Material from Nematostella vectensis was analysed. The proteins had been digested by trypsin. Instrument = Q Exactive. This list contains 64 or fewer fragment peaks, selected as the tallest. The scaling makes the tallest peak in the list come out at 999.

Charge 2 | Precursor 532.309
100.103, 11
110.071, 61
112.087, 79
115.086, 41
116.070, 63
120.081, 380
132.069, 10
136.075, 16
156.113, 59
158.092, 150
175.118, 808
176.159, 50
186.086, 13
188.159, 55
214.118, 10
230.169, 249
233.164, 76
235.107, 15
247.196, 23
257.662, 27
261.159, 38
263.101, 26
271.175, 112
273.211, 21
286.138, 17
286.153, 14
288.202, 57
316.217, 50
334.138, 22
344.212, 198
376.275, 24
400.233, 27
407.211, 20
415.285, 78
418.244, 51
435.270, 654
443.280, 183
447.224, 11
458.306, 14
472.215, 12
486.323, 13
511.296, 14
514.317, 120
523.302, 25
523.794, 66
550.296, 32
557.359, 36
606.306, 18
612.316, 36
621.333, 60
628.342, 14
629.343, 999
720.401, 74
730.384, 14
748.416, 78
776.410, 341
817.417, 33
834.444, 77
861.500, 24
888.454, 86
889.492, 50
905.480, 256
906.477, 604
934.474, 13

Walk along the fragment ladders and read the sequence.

Precursor record: m/z 532.309 | charge 2+ | neutral mass 1062.603 Da.

Starting from water plus a proton (19.018), the y series reads from the C-terminus:
y1 175.118: +156.100 = R
y2 288.202: +113.084 = L/I
y3 435.270: +147.068 = F
y4 550.296: +115.026 = D
y5 621.333: +71.037 = A
y6 720.401: +99.068 = V
Spacing between the final y ion and MH+: 343.21 = N with the terminal +229.16

With a proton (1.007) as the starting point, the b ladder from the N-terminus reads:
b1 344.212: +343.205 = N with the terminal +229.16
b2 443.280: +99.068 = V
b3 514.317: +71.037 = A
b4 629.343: +115.026 = D
b5 776.410: +147.067 = F
b6 889.492: +113.082 = L/I
Difference between MH+ less water and the last b ion: 156.11 = R

(+229.16)-NVADFLR is the matched peptide, and its calculated mass is 1062.602 Da. The ladders do not distinguish L from I.

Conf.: 99%
Marked peaks: b4 (629.343), y1 (175.118), y3 (435.270), imm(F) (120.081), b5 (776.410), whole tag (230.169), b1 (344.212), b2 (443.280), y1-NH3 (158.092), b3 (514.317), y2-NH3 (271.175), imm(R-NH3) (112.087), a2 (415.285), a5 (748.416), internal FL-CO (233.164), y6 (720.401), parent-NH3 2+ (523.794), y5 (621.333), y2 (288.202), y3-NH3 (418.244), a1 (316.217), b6 (889.492), internal FL (261.159), b4-NH3 (612.316), y4 (550.296), internal DF (263.101), parent-H2O 2+ (523.302), a6 (861.500), internal ADF (334.138), internal VAD (286.138), internal DF-CO (235.107), a3 (486.323), internal ADFL (447.224)